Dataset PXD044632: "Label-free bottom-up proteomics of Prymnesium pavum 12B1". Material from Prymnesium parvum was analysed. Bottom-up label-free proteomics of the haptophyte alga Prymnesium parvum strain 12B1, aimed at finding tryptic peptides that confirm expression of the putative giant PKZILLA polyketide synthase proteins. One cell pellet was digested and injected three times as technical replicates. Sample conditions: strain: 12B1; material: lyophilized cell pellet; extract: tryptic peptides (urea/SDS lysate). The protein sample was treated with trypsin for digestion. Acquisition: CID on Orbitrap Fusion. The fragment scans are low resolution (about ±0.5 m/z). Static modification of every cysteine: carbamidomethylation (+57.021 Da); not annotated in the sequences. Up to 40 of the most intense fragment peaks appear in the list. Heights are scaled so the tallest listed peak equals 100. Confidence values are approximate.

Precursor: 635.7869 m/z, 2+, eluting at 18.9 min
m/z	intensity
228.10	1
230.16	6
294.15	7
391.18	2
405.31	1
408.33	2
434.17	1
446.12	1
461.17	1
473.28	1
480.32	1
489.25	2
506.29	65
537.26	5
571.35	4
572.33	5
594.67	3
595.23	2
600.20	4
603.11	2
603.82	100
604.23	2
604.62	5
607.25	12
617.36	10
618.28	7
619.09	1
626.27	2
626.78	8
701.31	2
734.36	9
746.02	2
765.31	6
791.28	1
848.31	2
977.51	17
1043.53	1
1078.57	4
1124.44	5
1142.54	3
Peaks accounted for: 294.15 is y2, 537.26 is y5, 765.31 is y7, 600.20 is y10 2+, 228.10 is b2, 391.18 is b3, 506.29 is b4, 734.36 is b6, 977.51 is b9, 1124.44 is b10, 489.25 is b4-NH3, 617.36 is b5-H2O, 607.25 is a5, 626.78 is prec-H2O 2+
Top candidate: ARYDEVGGEM(+15.99)K - 0.99
Mods: oxidation on M10
Precursor mass error: -5.3 ppm
Cleavages seen: 7 of 10
Species: Prymnesium parvum